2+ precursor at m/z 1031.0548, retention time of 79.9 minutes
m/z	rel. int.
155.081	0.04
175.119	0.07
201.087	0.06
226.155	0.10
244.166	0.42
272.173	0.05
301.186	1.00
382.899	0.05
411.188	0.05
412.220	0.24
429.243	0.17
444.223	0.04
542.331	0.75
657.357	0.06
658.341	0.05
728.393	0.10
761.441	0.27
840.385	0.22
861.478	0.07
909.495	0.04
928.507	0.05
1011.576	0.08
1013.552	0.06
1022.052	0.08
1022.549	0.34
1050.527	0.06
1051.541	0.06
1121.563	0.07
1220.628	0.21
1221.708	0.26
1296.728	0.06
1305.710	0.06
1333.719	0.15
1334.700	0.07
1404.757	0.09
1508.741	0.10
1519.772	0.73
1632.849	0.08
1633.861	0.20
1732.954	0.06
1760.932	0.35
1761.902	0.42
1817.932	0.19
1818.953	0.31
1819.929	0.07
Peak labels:
244.166: y(2)
301.186: y(3)
429.243: y(4)
542.331: y(5)
657.357: y(6)
728.393: y(7)
1011.576: y(10)
1221.708: y(12)
761.441: y(15)^2+
861.478: y(17)^2+
411.188: b(4)
840.385: b(8)
1050.527: b(10)
1121.563: b(11)
1220.628: b(12)
1333.719: b(13)
1404.757: b(14)
1519.772: b(15)
1632.849: b(16)
1760.932: b(17)
1817.932: b(18)
226.155: y(2)-H2O
412.220: y(4)-NH3
1633.861: y(16)-NH3
658.341: b(13)-H2O^2+
1305.710: a(13)
1022.052: prec-H2O^2+
1022.549: prec-NH3^2+
155.081: int(GP)
201.087: int(EA)
Top hit: [Gln->pyro-Glu]-QVEAESGRPIAVLADLQGPK
Confidence in the match: 99%
PTMs: cyclisation to pyroglutamate on the N-terminus; Molecular formula: C90H149N25O30; Error: +2.3 ppm; Share of listed intensity explained: 81%; Source protein: Pyruvate kinase (Pden_2276, A1B4C4); Location: 55-74; Protein's organism: Paracoccus denitrificans; Measured neutral mass: 2060.095 Da

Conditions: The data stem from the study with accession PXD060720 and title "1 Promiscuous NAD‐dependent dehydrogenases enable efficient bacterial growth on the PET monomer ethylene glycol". organism=Paracoccus denitrificans SD1. Recorded for this sample: material: cells. The sample was digested using trypsin. Peptides were fragmented with HCD and the spectra were recorded on Orbitrap Exploris 480.